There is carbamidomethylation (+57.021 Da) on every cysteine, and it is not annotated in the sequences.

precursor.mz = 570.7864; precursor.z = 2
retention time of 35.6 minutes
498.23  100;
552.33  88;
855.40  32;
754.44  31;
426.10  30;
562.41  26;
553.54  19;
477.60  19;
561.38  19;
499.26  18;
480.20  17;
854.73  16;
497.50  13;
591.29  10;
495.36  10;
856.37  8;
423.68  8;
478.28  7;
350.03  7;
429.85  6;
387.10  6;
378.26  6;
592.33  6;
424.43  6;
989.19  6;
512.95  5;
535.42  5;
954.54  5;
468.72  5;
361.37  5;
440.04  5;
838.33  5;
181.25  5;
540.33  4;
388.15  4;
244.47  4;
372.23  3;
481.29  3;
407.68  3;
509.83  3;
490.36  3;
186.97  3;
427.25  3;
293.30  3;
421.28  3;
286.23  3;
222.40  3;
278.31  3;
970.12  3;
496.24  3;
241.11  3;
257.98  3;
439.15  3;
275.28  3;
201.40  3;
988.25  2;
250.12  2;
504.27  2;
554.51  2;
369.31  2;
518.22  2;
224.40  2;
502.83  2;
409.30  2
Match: DAVTYTEHAK(+6)
Estimated probability: 0.99
Monoisotopic mass: 1139.5554 Da | Bond coverage: 6 of 9 | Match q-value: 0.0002 | Order not shown by the fragments: D1-A2, H8-K10
Identified fragments: 855.40 (y7), 754.44 (y6), 477.60 (y8++), 591.29 (y5), 856.37 (y7 isotope), 387.10 (b4), 954.54 (y8), 361.37 (y3), 490.36 (y4), 186.97 (b2), 286.23 (b3)

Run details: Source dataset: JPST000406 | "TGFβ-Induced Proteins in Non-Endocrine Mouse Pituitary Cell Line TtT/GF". Species of origin: Mus musculus. Sample details: strain: TtT/GF; material: cultured cells; silac mix: vehicle (light) and SB431542 TGFβ receptor I inhibitor (heavy); fraction: fraction 10. Protease: trypsin. Measured on LTQ Orbitrap. Fragment m/z values are accurate only to about 0.5.